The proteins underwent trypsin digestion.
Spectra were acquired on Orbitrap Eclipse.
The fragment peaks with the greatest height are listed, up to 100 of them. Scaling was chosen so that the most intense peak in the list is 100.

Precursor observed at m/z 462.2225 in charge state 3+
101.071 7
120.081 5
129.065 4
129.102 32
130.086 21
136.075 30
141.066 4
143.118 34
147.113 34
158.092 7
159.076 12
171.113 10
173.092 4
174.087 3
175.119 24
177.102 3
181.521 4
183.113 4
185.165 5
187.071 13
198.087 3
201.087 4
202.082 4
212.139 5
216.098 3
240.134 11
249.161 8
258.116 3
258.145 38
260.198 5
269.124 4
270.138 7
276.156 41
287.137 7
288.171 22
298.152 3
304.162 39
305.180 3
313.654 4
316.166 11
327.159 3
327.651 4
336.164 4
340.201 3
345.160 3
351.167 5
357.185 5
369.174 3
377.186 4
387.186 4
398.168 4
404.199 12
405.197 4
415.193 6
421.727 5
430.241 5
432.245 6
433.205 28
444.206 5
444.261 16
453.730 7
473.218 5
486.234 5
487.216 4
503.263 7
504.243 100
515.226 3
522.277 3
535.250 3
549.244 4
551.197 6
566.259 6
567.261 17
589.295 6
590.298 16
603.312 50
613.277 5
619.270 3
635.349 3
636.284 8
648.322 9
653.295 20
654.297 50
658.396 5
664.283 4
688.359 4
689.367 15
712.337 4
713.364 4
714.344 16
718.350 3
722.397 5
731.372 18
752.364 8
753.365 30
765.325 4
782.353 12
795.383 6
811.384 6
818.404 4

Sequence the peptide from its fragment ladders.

Precursor neutral mass is 1383.646 Da (m/z 462.2225, charge state 3+).

With water plus a proton (19.018) as the starting point, the y ladder from the C-terminus reads:
y1 175.119: +156.101 = R
y2 304.162: +129.043 = E
y3 433.205: +129.043 = E
y4 504.243: +71.038 = A
y5 603.312: +99.069 = V
y6 731.372: +128.060 = Q
y7 818.404: +87.032 = S
Spacing between the final y ion and MH+: 566.25 = an unresolved gap

b series, read from the N-terminus, beginning at a proton (1.007):
b 404.199: +403.192 = an unresolved gap
b 567.261: +163.062 = Y
b 654.297: +87.036 = S
b 782.353: +128.056 = Q

That gives [gap 403.192]YSQVAEER; these steps do not settle the rest.

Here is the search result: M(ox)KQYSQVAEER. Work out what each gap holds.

M(ox)KQ accounts for the 403.192 gap (calc. 403.189).
The whole peptide comes to 1383.645 Da, against 1383.646 measured.

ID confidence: 99%
Peak annotations: 101.07 -> Imm-Q | 136.08 -> Imm-Y | 143.12 -> internal VA-CO | 158.09 -> y1-NH3 | 171.11 -> internal VA | 173.09 -> internal AE-CO | 175.12 -> y1 | 198.09 -> internal SQ-H2O | 201.09 -> internal AE | 212.14 -> b2-CH4SO | 216.10 -> internal SQ | 287.14 -> y2-NH3 | 304.16 -> y2 | 327.65 -> b5 2+ | 340.20 -> b3-CH4SO | 357.19 -> y6-H2O 2+ | 404.20 -> b3 | 415.19 -> y3-H2O | 433.21 -> y3 | 486.23 -> y4-H2O | 487.22 -> y4-NH3 | 503.26 -> b4-CH4SO | 504.24 -> y4 | 567.26 -> b4 | 590.30 -> b5-CH4SO | 603.31 -> y5 | 636.28 -> b5-H2O | 654.30 -> b5 | 713.36 -> y6-H2O | 714.34 -> y6-NH3 | 718.35 -> b6-CH4SO | 731.37 -> y6 | 765.33 -> b6-NH3 | 782.35 -> b6 | 818.40 -> y7